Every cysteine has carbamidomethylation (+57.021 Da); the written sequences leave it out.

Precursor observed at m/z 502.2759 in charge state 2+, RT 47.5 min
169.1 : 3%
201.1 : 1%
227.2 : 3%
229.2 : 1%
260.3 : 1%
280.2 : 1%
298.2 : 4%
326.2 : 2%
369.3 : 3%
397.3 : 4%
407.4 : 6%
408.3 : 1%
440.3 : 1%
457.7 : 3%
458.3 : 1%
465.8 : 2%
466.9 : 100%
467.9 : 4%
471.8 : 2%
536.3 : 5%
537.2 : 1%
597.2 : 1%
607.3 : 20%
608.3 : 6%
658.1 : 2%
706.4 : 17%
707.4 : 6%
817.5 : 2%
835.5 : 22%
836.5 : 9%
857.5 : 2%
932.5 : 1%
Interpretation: APEVAEFLK
Conf.: confident
Also possible: none
Chemical formula: C47H74N10O14; Monoisotopic mass: 1002.5386 Da; Bond coverage: 8 of 8; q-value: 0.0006; Protein: Choline / betaine / carnitine ABC transporter-substrate binding protein BetX (betX, Q88M34); Species: Pseudomonas putida; Order not shown by the fragments: none
What each peak is:
b2	169.1
y2	260.3
b3	298.2
a4	369.3
b4	397.3
y3	407.4
y3 M+1	408.3
y8++	466.9
y4	536.3
y4 M+1	537.2
y5	607.3
y5 M+1	608.3
y6	706.4
y6 M+1	707.4
y7-H2O	817.5
y7	835.5
y7 M+1	836.5
b8	857.5

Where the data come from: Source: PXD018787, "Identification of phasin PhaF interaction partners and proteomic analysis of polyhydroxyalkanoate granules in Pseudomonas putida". Biological source: Pseudomonas putida KT2440. Sample conditions: strain: KT2440; material: PHA granules; medium: M63 nitrogen-limited minimal medium with 15 mM sodium octanoate; time: 24 hours; extract: sucrose gradient granule isolation. Proteolytic enzyme: trypsin. For these measurements the instrument was LTQ Orbitrap Velos and fragmentation was done by CID. Fragment masses are of low resolution, good to about 0.5 m/z.